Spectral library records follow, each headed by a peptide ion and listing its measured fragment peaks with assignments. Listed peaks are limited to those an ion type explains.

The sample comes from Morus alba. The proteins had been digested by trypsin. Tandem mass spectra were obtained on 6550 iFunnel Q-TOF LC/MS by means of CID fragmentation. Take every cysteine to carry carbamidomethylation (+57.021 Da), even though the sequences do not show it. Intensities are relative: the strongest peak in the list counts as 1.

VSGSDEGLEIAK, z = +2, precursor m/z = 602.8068
72.080	1.00 = imm. V
84.081	0.14 = imm. K-NH3
147.112	0.08 = y1
159.112	0.24 = a2
187.106	0.59 = b2
218.147	0.40 = y2
226.119	0.20 = b3-H2O
232.091	0.09 = SGS internal
331.167	0.11 = b4
331.232	0.06 = y3
442.261	0.09 = y4-H2O
446.188	0.17 = b5
553.277	0.28 = y11++
573.367	0.13 = y5
575.241	0.09 = b6
594.299	0.27 = precursor-NH3++
630.376	0.14 = y6
759.429	0.19 = y7
874.378	0.08 = b9
987.455	0.06 = b10
1018.504	0.32 = y10
1105.533	0.29 = y11
Probability: 0.99